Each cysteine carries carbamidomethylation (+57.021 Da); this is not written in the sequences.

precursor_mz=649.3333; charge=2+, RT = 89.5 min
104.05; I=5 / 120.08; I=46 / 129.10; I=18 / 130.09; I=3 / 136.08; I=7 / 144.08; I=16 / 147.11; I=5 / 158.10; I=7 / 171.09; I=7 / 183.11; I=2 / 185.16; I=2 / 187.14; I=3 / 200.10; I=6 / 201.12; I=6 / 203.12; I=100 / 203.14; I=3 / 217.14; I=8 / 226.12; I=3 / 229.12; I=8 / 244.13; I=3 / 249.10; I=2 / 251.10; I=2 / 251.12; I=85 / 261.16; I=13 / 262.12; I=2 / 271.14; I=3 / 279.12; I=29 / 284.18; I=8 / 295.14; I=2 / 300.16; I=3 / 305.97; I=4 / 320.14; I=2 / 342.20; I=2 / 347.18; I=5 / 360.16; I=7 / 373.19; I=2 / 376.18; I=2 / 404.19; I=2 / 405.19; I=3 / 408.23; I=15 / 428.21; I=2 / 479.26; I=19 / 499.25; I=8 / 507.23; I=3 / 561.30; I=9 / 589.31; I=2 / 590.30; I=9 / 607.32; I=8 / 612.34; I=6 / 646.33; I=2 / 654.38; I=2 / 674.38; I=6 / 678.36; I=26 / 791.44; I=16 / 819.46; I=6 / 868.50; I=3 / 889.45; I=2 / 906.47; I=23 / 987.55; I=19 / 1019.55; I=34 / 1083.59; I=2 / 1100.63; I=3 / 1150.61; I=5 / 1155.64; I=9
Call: FMLDLAQAFNK
Match confidence: 99%
Other candidates: none in contention
Modifications: none
Molecular formula: C60H92N14O16S
Mass error: -1.2 ppm
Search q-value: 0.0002
Organism: Clostridioides difficile
Measured neutral mass: 1296.652 Da
Order not fixed by the main ion series: F1-M2
Labelled peaks: 104.05 [imm. M], 120.08 [imm. F], 129.10 [y1-18], 130.09 [y1-17], 147.11 [y1], 200.10 [internal-AQ], 201.12 [internal-LD-28], 229.12 [internal-LD], 244.13 [y2-17], 251.12 [a2], 261.16 [y2], 262.12 [internal-FN], 271.14 [internal-AQA], 279.12 [b2], 300.16 [internal-DLA], 342.20 [internal-LDL], 360.16 [internal-MLD], 408.23 [y3], 428.21 [internal-DLAQ], 479.26 [y4], 507.23 [b4], 590.30 [y5-17], 607.32 [y5], 678.36 [y6], 791.44 [y7], 889.45 [y8-17], 906.47 [y8], 1019.55 [y9]

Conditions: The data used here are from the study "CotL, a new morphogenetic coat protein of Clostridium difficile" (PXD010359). Species: Clostridioides difficile 630. The sample: strain: 630; material: spores; extract: total spore proteins, urea 8 M. Enzyme: trypsin. Acquisition details: instrument Q Exactive HF, fragmentation HCD.